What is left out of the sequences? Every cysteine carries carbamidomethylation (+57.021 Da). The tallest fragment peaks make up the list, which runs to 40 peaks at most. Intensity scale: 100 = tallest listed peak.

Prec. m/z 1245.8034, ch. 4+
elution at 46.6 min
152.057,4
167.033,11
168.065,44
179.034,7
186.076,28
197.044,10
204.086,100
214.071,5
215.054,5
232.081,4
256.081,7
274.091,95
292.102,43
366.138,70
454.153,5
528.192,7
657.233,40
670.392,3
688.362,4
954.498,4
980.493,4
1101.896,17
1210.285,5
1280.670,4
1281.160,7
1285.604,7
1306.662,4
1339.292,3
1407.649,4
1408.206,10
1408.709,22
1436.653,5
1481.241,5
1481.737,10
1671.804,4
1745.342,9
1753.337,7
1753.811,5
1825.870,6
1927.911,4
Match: no confident match

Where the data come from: Digestion was done with trypsin. Fragmentation method: HCD.